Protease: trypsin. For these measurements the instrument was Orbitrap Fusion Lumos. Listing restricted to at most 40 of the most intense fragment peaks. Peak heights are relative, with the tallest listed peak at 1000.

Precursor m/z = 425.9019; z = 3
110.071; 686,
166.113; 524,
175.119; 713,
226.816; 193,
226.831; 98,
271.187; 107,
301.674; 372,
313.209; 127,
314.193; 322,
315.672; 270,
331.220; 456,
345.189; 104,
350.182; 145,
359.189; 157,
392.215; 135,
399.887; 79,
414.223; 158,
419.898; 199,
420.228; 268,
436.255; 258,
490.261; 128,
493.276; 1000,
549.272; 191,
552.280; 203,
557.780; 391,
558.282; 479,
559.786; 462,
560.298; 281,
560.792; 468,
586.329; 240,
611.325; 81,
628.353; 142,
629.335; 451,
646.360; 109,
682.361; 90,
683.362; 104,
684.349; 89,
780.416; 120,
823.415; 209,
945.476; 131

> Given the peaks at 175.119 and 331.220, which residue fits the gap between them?
Between the peaks lies a gap of 156.101, matching arginine (R), for which the residue mass is 156.101.

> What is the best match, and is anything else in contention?
(tmtpro)-MGHSIDRR
Reliability: 99%
Other contenders: -

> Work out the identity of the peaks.
493.276 [b2]; 175.119 [y1]; 110.071 [imm(H)]; 166.113 [y2^2]; 331.220 [y2]; 629.335 [y5-NH3]; 314.193 [y2-NH3]; 315.672 [b3^2]; 420.228 [prec-NH3^3]; 436.255 [b1]; 823.415 [y7-NH3]; 419.898 [prec-H2O^3]; 359.189 [b4^2]; 350.182 [b4-H2O^2]; 628.353 [y5-H2O]; 392.215 [y6^2]; 945.476 [b6]; 313.209 [y2-H2O]; 646.360 [y5]

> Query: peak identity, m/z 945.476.
m/z 945.476 is b6: the first 6 residues (MGHSID), charge 1+.